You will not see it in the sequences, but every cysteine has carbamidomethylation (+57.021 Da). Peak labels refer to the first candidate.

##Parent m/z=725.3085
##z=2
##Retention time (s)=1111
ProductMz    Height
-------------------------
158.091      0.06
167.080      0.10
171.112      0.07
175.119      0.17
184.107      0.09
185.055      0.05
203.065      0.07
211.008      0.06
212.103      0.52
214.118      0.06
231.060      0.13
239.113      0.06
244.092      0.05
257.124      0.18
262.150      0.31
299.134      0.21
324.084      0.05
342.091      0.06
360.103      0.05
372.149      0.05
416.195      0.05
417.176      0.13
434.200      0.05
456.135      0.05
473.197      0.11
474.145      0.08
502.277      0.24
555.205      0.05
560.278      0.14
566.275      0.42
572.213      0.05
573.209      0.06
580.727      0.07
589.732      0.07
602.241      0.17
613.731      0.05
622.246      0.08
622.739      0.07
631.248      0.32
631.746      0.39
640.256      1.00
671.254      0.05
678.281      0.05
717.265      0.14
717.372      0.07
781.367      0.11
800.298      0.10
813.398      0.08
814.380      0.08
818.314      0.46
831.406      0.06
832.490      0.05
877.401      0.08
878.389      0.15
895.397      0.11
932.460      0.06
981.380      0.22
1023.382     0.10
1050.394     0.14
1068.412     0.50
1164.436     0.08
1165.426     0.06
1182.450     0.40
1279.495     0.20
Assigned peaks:
y2 +HT	257.124
y3 +D	372.149
y4 +T	473.197
y5 +E	602.241
y6 +D	717.265
y7 +T	818.314
y8 +Y	981.380
y9 +S	1068.412
y10 +N	1182.450
y11 +P	1279.495
y11(2+)	640.256
b2 +GI	171.112
y2-H2O	239.113
y7-H2O	800.298
y9-H2O	1050.394
y10-H2O	1164.436
y10-NH3	1165.426
y11-H2O(2+)	631.248
y11-NH3(2+)	631.746
int(PN-CO)	184.107
int(PN)	212.103
int(PNS)	299.134
Likeliest peptide: GIPNSYTDETDHT
Certainty: 0.99
Mods: none
Calculated monoisotopic mass: 1448.6056 Da
Mass error: -2.2 ppm
Bond coverage: 10 of 12
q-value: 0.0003
Measured neutral mass: 1448.602 Da

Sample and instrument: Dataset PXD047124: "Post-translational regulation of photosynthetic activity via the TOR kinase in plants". The sample comes from Nicotiana benthamiana. The study asks how TOR kinase regulates the chloroplast ppGpp synthase RSH3. Proteomic runs in Nicotiana benthamiana leaves test proximity labelling of proteins by TurboID-LST8 against a TurboID-YFP control (with or without co-expressed RSH3-GFP, 30 min or 2 h biotin). They also map phosphosites on immunoprecipitated RSH3 N-terminal region-GFP after TOR inhibition with AZD-8055 or a mock control. Recorded for this sample: material: leaf; treatment: biotin labelling; time: 2 h; extract: streptavidin enrichment of biotinylated proteins. Proteins were digested with trypsin. Setup: Q Exactive, HCD.